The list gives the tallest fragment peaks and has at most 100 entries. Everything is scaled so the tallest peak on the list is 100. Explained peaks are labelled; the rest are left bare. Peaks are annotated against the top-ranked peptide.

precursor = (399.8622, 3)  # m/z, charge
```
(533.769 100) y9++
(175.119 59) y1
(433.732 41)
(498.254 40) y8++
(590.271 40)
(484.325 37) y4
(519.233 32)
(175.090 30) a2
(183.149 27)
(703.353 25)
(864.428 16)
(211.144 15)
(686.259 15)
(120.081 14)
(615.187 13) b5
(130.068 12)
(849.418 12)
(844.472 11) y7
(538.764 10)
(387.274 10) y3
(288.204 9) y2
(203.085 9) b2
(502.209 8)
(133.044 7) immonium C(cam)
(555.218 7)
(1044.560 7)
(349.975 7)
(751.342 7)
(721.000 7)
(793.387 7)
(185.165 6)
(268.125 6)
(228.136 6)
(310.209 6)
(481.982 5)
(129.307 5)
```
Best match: MAETC(+57.02)VPVLR with a sodium ion in place of a proton (+21.982 Da); the site is not settled, 90%

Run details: The sample was obtained from Homo sapiens. The sample: material: urine; method: Orbitrap Exploris 480, FAIMS 3 compensation voltages, 180 min gradient. Digestion was done with trypsin. Fragmentation mode: HCD.